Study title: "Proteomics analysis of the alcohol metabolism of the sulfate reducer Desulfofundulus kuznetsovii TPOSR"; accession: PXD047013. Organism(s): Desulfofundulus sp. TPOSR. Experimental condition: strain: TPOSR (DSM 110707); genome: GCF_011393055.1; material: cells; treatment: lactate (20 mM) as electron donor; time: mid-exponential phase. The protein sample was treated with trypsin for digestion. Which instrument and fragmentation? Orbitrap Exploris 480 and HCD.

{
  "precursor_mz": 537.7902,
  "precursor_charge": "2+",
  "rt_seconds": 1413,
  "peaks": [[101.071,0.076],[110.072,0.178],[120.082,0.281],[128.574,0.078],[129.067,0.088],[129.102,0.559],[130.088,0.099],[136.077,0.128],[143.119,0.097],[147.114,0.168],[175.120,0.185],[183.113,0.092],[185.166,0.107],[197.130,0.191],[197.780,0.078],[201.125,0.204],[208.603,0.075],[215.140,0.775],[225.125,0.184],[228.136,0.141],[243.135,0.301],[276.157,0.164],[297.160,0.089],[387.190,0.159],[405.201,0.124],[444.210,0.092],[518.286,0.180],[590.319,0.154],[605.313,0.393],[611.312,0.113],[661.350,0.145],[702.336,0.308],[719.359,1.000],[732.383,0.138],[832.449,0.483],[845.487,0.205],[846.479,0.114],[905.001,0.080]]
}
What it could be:
1. ELINSLEEK, probability 99%
Precursor error: +5.0 ppm | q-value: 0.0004 | Source protein: TIGR00269 family protein (SAMN02745219_02461, A0A1M6IZD4) | Position in protein: 237-245
Annotated peaks: 147.114 is y1, 276.157 is y2, 405.201 is y3, 518.286 is y4, 605.313 is y5, 719.359 is y6, 832.449 is y7, 243.135 is b2, 129.102 is y1-18, 130.088 is y1-17, 387.190 is y3-18, 702.336 is y6-17, 225.125 is b2-18, 215.140 is a2, 183.113 is SL-18 internal, 201.125 is SL internal, 228.136 is IN internal, 444.210 is NSLE internal